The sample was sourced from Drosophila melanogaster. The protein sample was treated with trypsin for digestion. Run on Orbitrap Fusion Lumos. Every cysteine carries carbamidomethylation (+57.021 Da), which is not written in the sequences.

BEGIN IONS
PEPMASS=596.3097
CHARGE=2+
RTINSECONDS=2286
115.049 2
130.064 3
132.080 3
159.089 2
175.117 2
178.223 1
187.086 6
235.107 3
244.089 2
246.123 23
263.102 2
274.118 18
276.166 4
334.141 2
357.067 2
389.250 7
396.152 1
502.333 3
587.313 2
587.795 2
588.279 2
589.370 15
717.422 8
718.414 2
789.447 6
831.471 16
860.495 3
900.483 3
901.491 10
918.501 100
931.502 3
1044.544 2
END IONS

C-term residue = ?
The residue is arginine (R).

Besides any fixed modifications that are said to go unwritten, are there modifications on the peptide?
No reportable modification.

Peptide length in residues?
The peptide is 10 residues long.

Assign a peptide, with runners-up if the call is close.
SWSNQSILTR (0.99)

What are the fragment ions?
  918.501 y8+
  246.123 a2+
  274.118 b2+
  831.471 y7+
  589.370 y5+
  717.422 y6+
  389.250 y3+
  276.166 y2+
  502.333 y4+
  900.483 y8-H2O+
  587.795 prec-NH3++
  175.117 y1+
  159.089 imm W

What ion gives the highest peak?
The peak at m/z 918.501 comes from y8+, that is, the last 8 residues (SNQSILTR), charge 1+.

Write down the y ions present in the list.
y1, y2, y3, y4, y5, y6, y7 and y8.

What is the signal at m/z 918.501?
The peak at m/z 918.501 belongs to y8+, i.e. the last 8 residues (SNQSILTR), charge 1+.